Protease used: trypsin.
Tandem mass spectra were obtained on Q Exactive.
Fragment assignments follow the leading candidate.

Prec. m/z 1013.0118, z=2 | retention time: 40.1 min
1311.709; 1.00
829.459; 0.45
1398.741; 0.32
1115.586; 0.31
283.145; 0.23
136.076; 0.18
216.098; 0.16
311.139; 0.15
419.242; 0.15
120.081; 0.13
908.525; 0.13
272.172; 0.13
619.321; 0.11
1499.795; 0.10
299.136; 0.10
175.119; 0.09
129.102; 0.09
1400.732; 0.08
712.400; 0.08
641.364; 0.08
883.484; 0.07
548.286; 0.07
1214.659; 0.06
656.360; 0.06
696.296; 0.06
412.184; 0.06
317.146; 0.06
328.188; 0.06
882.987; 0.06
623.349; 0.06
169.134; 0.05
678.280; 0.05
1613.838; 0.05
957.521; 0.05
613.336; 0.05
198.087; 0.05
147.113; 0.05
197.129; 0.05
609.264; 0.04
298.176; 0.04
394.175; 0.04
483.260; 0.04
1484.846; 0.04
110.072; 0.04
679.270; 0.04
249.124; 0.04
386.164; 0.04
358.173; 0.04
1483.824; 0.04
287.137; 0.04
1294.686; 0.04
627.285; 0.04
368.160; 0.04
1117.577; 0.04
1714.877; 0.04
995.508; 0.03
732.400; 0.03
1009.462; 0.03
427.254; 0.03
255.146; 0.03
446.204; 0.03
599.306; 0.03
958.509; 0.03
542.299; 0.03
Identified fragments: 175.119 y1 +R; 272.172 y2 +P; 419.242 y3 +F; 548.286 y4 +E; 619.321 y5 +A; 732.400 y6 +I; 829.459 y7 +P; 957.521 y8 +Q; 1115.586 y10 +TG; 1214.659 y11 +V; 1311.709 y12 +P; 656.360 y12^2+; 1398.741 y13 +S; 1499.795 y14 +T; 1613.838 y15 +N; 1714.877 y16 +T; 311.139 b2 +YF; 412.184 b3 +T; 627.285 b5 +NT; 255.146 y2-NH3; 1294.686 y12-NH3; 394.175 b3-H2O; 609.264 b5-H2O; 696.296 b6-H2O; 283.145 a2; 169.134 int PV-CO; 197.129 int PV; 198.087 int TN-H2O; 216.098 int TN; 249.124 int FT; 287.137 int TGQ; 298.176 int PVT; 299.136 int TNT-H2O; 317.146 int TNT; 483.260 int PVTGQ; 120.081 imm(F); 136.076 imm(Y)
Ranking:
- YFTNTSPVTGQPIAEFPR (0.99)
Modifications: none
Theoretical neutral mass: 2024.0003 Da
Mass error: +4.3 ppm
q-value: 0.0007
Observed mass: 2024.009 Da